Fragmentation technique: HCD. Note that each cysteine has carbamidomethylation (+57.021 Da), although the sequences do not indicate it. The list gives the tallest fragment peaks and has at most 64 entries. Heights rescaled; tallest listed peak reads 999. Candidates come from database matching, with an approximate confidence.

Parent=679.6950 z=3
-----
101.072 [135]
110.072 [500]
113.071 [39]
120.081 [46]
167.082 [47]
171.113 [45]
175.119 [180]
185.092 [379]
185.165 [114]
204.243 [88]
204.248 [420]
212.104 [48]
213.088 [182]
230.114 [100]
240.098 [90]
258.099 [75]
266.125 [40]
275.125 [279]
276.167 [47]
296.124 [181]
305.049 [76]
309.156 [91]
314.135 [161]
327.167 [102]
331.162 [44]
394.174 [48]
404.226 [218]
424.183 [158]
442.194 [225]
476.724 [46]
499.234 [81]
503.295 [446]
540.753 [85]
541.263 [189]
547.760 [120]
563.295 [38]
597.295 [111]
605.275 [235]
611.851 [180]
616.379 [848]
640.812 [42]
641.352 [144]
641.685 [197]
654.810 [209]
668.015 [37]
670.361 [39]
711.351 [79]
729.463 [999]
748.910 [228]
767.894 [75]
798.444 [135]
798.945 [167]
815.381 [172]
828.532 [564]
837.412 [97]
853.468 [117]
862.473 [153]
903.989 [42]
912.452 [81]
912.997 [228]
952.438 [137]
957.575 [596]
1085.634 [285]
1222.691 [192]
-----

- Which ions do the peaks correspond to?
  {"175.119": "y1 +R", "276.167": "y2 +T", "404.226": "y3 +Q", "503.295": "y4 +V", "616.379": "y5 +L", "729.463": "y6 +I", "828.532": "y7 +V", "957.575": "y8 +E", "1085.634": "y9 +Q", "1222.691": "y10 +H", "611.851": "y10 2+", "748.910": "y12 2+ +HH", "798.444": "y13 2+ +V", "862.473": "y14 2+ +Q", "912.997": "y15 2+ +T", "641.352": "y16 3+ +P", "213.088": "b2 +DP", "314.135": "b3 +T", "442.194": "b4 +Q", "541.263": "b5 +V", "815.381": "b7 +HH", "952.438": "b8 +H", "476.724": "b8 2+", "540.753": "b9 2+ +Q", "605.275": "b10 2+ +E", "654.810": "b11 2+ +V", "711.351": "b12 2+ +I", "767.894": "b13 2+ +L", "853.468": "y14-H2O 2+", "903.989": "y15-H2O 2+", "296.124": "b3-H2O", "424.183": "b4-H2O", "185.092": "a2", "212.104": "internal TQ-H2O", "230.114": "internal TQ", "266.125": "internal HQ", "275.125": "internal HH", "309.156": "internal PTQ-H2O", "327.167": "internal PTQ", "563.295": "internal PTQVH", "101.072": "Q immonium", "110.072": "H immonium", "641.685": "y16 3+ iso1", "798.945": "y13 2+ iso1"}

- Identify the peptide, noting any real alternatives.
  DPTQVHHHQEVILVQTR - 98%